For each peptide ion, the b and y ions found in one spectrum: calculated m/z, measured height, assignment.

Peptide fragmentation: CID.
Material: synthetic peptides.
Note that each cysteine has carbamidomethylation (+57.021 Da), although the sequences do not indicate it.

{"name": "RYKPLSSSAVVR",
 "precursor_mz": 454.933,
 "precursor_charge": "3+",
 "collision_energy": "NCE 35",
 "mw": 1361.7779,
 "msms": [[137.597, 1, "y2^2+"], [175.119, 162, "y1"], [187.132, 6, "y3^2+"], [222.650, 4, "y4^2+"], [266.166, 13, "y5^2+"], [273.163, 127, "b4^2+"], [274.187, 134, "y2"], [309.682, 12, "y6^2+"], [320.172, 132, "b2"], [329.705, 774, "b5^2+"], [353.198, 12, "y7^2+"], [373.221, 513, "b6^2+"], [373.256, 513, "y3"], [409.740, 29, "y8^2+"], [416.737, 118, "b7^2+"], [444.293, 580, "y4"], [448.267, 374, "b3"], [458.267, 48, "y9^2+"], [460.253, 38, "b8^2+"], [495.772, 96, "b9^2+"], [522.314, 62, "y10^2+"], [531.325, 743, "y5"], [545.306, 112, "b10^2+"], [545.319, 112, "b4"], [594.840, 47, "b11^2+"], [603.846, 44, "y11^2+"], [618.357, 771, "y6"], [658.404, 153, "b5"], [705.389, 1000, "y7"], [745.436, 42, "b6"], [818.473, 64, "y8"], [832.468, 10, "b7"], [915.526, 61, "y9"], [919.500, 2, "b8"], [990.537, 4, "b9"], [1043.621, 2, "y10"], [1089.605, 7, "b10"], [1188.674, 1, "b11"], [1206.684, 1, "y11"]]}

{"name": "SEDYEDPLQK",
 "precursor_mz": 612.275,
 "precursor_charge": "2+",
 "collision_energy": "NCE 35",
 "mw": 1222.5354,
 "msms": [[217.082, 249, "b2"], [275.171, 41, "y2"], [332.109, 345, "b3"], [365.193, 3, "y6^2+"], [388.255, 19, "y3"], [446.724, 8, "y7^2+"], [485.308, 604, "y4"], [495.172, 219, "b4"], [504.238, 83, "y8^2+"], [568.759, 20, "y9^2+"], [600.335, 665, "y5"], [624.215, 198, "b5"], [729.378, 713, "y6"], [739.242, 358, "b6"], [836.294, 8, "b7"], [892.441, 406, "y7"], [949.379, 77, "b8"], [1007.468, 1000, "y8"], [1077.437, 296, "b9"], [1136.511, 2, "y9"]]}

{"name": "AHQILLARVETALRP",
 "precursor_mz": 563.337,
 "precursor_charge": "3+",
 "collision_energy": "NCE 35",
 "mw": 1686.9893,
 "msms": [[169.085, 1, "b3^2+"], [193.132, 2, "y3^2+"], [209.103, 126, "b2"], [272.172, 2, "y2"], [279.174, 1, "y5^2+"], [337.162, 60, "b3"], [338.711, 1, "b6^2+"], [374.229, 1, "b7^2+"], [385.256, 4, "y3"], [393.229, 1, "y7^2+"], [450.246, 29, "b4"], [452.280, 19, "b8^2+"], [456.293, 5, "y4"], [471.280, 21, "y8^2+"], [501.814, 12, "b9^2+"], [506.799, 35, "y9^2+"], [563.330, 1, "b5"], [563.341, 1, "y10^2+"], [566.335, 1, "b10^2+"], [616.859, 4, "b11^2+"], [619.883, 151, "y11^2+"], [652.378, 4, "b12^2+"], [676.414, 332, "b6"], [676.425, 332, "y12^2+"], [686.383, 10, "y6"], [740.454, 1000, "y13^2+"], [747.451, 5, "b7"], [785.452, 14, "y7"], [786.970, 16, "b14^2+"], [808.983, 3, "y14^2+"], [903.552, 1, "b8"], [941.553, 1, "y8"], [1002.621, 1, "b9"], [1012.590, 1, "y9"], [1131.663, 1, "b10"]]}

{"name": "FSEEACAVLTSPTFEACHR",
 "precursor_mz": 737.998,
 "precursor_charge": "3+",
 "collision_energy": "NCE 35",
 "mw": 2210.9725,
 "msms": [[235.108, 59, "b2"], [236.608, 2, "y3^2+"], [272.126, 10, "y4^2+"], [312.178, 25, "y2"], [364.150, 27, "b3"], [410.182, 9, "y6^2+"], [460.706, 12, "y7^2+"], [472.209, 46, "y3"], [493.193, 99, "b4"], [509.232, 137, "y8^2+"], [543.246, 97, "y4"], [552.748, 193, "y9^2+"], [564.230, 106, "b5"], [603.272, 469, "y10^2+"], [659.814, 783, "y11^2+"], [672.288, 62, "y5"], [709.348, 432, "y12^2+"], [724.261, 69, "b6"], [744.867, 86, "y13^2+"], [795.298, 79, "b7"], [819.357, 51, "y6"], [824.882, 1000, "y14^2+"], [860.401, 827, "y15^2+"], [894.366, 144, "b8"], [920.404, 35, "y7"], [989.443, 811, "y17^2+"], [1007.450, 94, "b9"], [1017.457, 142, "y8"], [1019.438, 59, "b18^2+"], [1032.959, 288, "y18^2+"], [1104.489, 41, "y9"], [1108.498, 49, "b10"], [1195.530, 7, "b11"], [1205.537, 40, "y10"], [1292.583, 2, "b12"], [1318.621, 12, "y11"], [1393.630, 5, "b13"], [1669.741, 1, "b15"], [1719.794, 1, "y15"], [1740.779, 1, "b16"]]}

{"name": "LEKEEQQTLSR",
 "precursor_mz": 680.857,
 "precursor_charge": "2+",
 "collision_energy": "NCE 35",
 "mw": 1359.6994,
 "msms": [[243.134, 19, "b2"], [262.151, 50, "y2"], [302.674, 1, "y5^2+"], [315.161, 1, "b5^2+"], [366.704, 1, "y6^2+"], [371.229, 24, "b3"], [375.235, 42, "y3"], [379.190, 3, "b6^2+"], [443.219, 1, "b7^2+"], [476.283, 116, "y4"], [493.743, 1, "b8^2+"], [495.746, 1, "y8^2+"], [500.271, 125, "b4"], [550.285, 1, "b9^2+"], [559.794, 1000, "y9^2+"], [604.341, 122, "y5"], [629.314, 86, "b5"], [732.400, 207, "y6"], [757.373, 34, "b6"], [861.442, 360, "y7"], [885.431, 32, "b7"], [986.479, 18, "b8"], [990.485, 438, "y8"], [1099.563, 32, "b9"], [1118.580, 89, "y9"], [1186.595, 19, "b10"], [1247.623, 3, "y10"]]}

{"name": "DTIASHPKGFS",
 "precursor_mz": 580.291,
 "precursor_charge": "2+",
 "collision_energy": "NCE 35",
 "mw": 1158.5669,
 "msms": [[217.082, 124, "b2"], [253.118, 25, "y2"], [268.147, 13, "y5^2+"], [310.140, 17, "y3"], [313.151, 55, "b6^2+"], [330.166, 159, "b3"], [336.677, 37, "y6^2+"], [380.193, 53, "y7^2+"], [401.203, 137, "b4"], [415.711, 180, "y8^2+"], [425.725, 10, "b8^2+"], [438.235, 95, "y4"], [454.235, 26, "b9^2+"], [472.253, 438, "y9^2+"], [488.235, 67, "b5"], [522.777, 390, "y10^2+"], [527.769, 259, "b10^2+"], [535.287, 1000, "y5"], [625.294, 303, "b6"], [672.346, 278, "y6"], [722.347, 14, "b7"], [759.378, 671, "y7"], [830.416, 779, "y8"], [850.442, 141, "b8"], [907.463, 33, "b9"], [943.500, 120, "y9"], [1044.547, 1, "y10"], [1054.532, 23, "b10"]]}